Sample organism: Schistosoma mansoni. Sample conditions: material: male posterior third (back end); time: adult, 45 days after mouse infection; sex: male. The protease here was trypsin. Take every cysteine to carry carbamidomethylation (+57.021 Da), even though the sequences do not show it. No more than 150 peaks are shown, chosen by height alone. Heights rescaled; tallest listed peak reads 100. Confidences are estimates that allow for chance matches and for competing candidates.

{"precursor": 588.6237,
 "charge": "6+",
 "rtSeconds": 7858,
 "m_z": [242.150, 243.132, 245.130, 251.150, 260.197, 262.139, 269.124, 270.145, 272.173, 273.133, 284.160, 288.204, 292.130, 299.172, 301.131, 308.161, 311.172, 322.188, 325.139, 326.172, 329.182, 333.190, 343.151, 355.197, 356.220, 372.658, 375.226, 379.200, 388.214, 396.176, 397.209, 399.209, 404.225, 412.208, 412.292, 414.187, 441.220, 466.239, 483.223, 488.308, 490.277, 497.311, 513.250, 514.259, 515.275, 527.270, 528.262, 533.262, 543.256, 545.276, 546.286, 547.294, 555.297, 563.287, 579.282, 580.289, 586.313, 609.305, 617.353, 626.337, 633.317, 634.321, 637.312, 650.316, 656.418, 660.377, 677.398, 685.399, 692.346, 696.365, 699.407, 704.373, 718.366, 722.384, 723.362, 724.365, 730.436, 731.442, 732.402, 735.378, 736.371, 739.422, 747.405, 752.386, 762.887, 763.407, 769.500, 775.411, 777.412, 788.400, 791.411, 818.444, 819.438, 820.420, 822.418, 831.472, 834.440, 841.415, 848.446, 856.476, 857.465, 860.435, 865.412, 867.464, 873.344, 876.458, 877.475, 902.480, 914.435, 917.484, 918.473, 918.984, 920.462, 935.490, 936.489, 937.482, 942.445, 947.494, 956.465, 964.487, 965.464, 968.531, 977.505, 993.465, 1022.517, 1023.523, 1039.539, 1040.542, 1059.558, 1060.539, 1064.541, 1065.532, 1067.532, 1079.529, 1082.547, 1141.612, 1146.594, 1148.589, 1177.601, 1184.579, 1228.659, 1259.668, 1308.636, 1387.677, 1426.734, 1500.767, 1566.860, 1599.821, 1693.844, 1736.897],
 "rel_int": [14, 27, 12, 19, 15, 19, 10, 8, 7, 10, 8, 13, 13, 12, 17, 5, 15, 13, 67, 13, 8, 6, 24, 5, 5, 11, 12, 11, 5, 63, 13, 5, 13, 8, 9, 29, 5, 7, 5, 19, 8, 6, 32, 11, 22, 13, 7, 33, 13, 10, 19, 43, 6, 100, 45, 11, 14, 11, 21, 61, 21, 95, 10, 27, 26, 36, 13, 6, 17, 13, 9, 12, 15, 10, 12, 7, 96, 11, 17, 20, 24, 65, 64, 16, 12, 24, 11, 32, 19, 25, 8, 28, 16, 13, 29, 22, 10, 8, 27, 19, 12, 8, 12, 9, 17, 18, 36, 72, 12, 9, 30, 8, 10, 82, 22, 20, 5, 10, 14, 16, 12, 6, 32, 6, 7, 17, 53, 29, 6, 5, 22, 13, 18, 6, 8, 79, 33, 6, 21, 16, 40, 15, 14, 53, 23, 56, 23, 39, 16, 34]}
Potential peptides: {"INATNM[Oxidation]GDDTALHLAAAHGHFDVVHYLLNSHR": "90%"}
Elemental formula: C153H232N48O47S; Calculated mass: 3525.6960 Da; Source protein: Protein kinase (A0A3Q0KIA3); Protein positions: 60-91; Taxon: Schistosoma mansoni; Measured neutral mass: 3525.699 Da; Order not fixed by the main ion series: I1-A3, T4-D9, T10-L14, A15-H18, H20-V24, S30-R32
Fragment assignments: 299.172 = b3 | 399.209 = y3 | 513.250 = y4 | 546.286 = y13+++ | 609.305 = y5-NH3 | 626.337 = y5 | 722.384 = y6-NH3 | 739.422 = y6 | 860.435 = y23+++ | 902.480 = y7 | 1022.517 = y18++ | 1039.539 = y8 | 1040.542 = y8 M+1 | 1693.844 = y14
Apparently also in the isolation window: ISTTDLGPAFR, 2+, precursor 589.31. Ions: 322.188 = y2 | 490.277 = y4 | 547.294 = y5 | 660.377 = y6 | 775.411 = y7 | 876.458 = y8 | 977.505 = y9 | 1064.541 = y10